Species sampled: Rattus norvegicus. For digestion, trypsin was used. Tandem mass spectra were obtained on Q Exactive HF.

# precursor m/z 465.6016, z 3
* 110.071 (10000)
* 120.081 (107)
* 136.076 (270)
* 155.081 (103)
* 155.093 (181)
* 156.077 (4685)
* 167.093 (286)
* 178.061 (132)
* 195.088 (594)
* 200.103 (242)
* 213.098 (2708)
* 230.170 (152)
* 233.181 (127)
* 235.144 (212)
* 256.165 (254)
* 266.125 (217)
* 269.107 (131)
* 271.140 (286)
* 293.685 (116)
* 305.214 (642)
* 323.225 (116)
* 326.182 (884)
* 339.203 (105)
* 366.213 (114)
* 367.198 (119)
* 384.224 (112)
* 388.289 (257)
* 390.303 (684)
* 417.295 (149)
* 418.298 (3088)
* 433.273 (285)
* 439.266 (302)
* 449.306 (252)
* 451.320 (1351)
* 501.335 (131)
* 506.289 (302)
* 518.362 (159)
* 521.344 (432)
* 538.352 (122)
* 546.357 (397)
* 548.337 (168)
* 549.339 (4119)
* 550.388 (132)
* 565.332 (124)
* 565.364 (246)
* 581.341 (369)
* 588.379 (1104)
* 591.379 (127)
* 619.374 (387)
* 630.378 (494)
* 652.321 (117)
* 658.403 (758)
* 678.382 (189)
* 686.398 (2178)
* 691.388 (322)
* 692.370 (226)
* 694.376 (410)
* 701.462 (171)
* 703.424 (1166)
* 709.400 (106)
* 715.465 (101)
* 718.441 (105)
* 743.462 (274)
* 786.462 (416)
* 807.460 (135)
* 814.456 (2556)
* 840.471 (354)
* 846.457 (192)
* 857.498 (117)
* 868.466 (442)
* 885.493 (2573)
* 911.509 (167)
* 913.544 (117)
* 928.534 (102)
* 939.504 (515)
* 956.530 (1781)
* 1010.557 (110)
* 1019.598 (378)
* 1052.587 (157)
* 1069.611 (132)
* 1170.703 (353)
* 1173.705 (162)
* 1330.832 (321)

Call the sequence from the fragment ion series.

The precursor at m/z 465.6016 with charge 3+ has a neutral mass of 1393.783 Da.

y series (read from the C-terminus; start 19.018, water plus a proton):
y1 156.077: +137.059 = H
y2 213.098: +57.021 = G
y3 326.182: +113.084 = L/I
y4 439.266: +113.084 = L/I
y6 581.341: +142.075 = maybe A + A
y7 709.400: +128.059 = Q
y8 846.457: +137.057 = H
Subtract the last y ion from the whole peptide (MH+): 548.33 = tentatively F + P, or L/I + M, after taking off the terminal +304.21, order unknown

b series | from N-terminus | start H+ (1.007):
b1 418.298: +417.291 = L/I with the terminal +304.21
b2 549.339: +131.041 = M
b3 686.398: +137.059 = H
b4 814.456: +128.058 = Q
b5 885.493: +71.037 = A
b6 956.530: +71.037 = A
b7 1069.611: +113.081 = L/I
Gap from the last b ion to MH+ - H2O: 307.17 = residues not identified by this step

Peptide: (+304.21)-LMHQAALLGH | calculated mass: 1393.782 Da. Note that the steps do not separate L from I.

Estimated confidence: 0.99
Peak identities: 156.077 is y1 | 213.098 is y2 | 326.182 is y3 | 439.266 is y4 | 581.341 is y6 | 709.400 is y7 | 846.457 is y8 | 418.298 is b1 | 549.339 is b2 | 686.398 is b3 | 814.456 is b4 | 885.493 is b5 | 956.530 is b6 | 1069.611 is b7 | 195.088 is y2-H2O | 692.370 is y7-NH3 | 868.466 is b5-NH3 | 939.504 is b6-NH3 | 1052.587 is b7-NH3 | 390.303 is a1 | 521.344 is a2 | 658.403 is a3 | 786.462 is a4 | 857.498 is a5 | 928.534 is a6 | 200.103 is QA internal | 256.165 is AAL internal | 266.125 is HQ internal | 269.107 is MH internal | 271.140 is QAA internal | 384.224 is QAAL internal | 110.071 is immonium H | 305.214 is intact tag